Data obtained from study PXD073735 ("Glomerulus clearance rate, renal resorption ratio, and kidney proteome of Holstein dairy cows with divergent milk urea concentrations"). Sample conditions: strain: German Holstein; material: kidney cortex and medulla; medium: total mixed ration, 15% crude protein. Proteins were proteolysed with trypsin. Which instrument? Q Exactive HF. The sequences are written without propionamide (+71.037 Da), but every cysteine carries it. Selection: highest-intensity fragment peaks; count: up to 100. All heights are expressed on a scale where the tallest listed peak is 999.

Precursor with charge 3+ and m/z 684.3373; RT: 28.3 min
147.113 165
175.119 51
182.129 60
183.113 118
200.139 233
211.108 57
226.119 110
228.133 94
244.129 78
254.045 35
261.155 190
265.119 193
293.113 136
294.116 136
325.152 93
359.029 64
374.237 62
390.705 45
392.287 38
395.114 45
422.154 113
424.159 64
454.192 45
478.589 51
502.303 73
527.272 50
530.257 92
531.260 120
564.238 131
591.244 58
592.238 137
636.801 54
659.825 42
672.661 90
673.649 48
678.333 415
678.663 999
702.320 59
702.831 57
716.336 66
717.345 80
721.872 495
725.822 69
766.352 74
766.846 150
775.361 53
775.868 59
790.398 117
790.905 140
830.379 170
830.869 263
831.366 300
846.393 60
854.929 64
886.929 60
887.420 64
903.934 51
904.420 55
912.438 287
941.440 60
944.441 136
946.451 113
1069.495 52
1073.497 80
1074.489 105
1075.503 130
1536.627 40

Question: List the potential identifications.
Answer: QVDEHPRPQTTMEQLNK
Probability correct: 0.99

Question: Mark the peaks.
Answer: 147.113 y1, 200.139 a2, 211.108 b2-NH3, 226.119 internal PQ, 228.133 b2, 244.129 y2-NH3, 261.155 y2, 325.152 b3-H2O, 374.237 y3, 454.192 b4-H2O, 502.303 y4, 591.244 b5-H2O, 592.238 b5-NH3, 636.801 b11-NH3²⁺, 678.333 prec-H2O³⁺, 678.663 prec-NH3³⁺, 702.320 b12-NH3²⁺, 721.872 y12²⁺, 766.352 b13-H2O²⁺, 766.846 b13-NH3²⁺, 775.361 b13²⁺, 775.868 b13²⁺+i, 790.398 y13²⁺, 790.905 y13²⁺+i, 830.379 b14-H2O²⁺, 830.869 b14-NH3²⁺, 831.366 b14-NH3²⁺+i, 846.393 y7-NH3, 854.929 y14²⁺, 886.929 b15-H2O²⁺, 887.420 b15-NH3²⁺, 903.934 y15-NH3²⁺, 912.438 y15²⁺, 941.440 b8-H2O, 944.441 b16-NH3²⁺, 946.451 y8-H2O, 1075.503 y9-NH3

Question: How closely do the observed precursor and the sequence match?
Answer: The calculated value is m/z 684.3373, and the resulting error is -0.1 ppm.

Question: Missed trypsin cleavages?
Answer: It has none.

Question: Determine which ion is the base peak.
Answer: Identity of m/z 678.663: prec-NH3³⁺ - the whole peptide after loss of ammonia.